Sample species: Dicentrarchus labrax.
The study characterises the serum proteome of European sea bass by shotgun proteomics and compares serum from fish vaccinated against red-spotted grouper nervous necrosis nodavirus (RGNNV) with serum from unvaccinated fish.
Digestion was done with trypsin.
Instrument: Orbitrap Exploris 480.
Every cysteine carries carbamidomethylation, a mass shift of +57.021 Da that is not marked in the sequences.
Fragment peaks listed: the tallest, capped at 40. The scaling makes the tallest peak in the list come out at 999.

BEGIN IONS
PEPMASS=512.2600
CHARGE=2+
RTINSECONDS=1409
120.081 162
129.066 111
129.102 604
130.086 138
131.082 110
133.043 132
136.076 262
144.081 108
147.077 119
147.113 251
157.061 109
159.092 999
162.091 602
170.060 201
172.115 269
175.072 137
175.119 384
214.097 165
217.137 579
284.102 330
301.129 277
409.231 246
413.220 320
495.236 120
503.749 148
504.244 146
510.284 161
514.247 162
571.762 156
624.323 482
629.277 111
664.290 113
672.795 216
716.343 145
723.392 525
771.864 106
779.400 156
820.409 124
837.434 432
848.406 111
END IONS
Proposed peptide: WNVNTPHR
Probability: 99%
Elemental formula: C45H66N16O12
Mass error: +0.8 ppm
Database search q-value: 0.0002
Source protein: Macrophage stimulating 1 (mst1, A0A8P4K5J9)
Residues: 452-459
Order not shown by the fragments: P6-H7
Identified fragments:
175.119  y1
409.231  y3
510.284  y4
624.323  y5
723.392  y6
837.434  y7
301.129  b2
514.247  b4
820.409  y7-NH3
284.102  b2-NH3
503.749  p-NH3(2+)
159.092  imm. W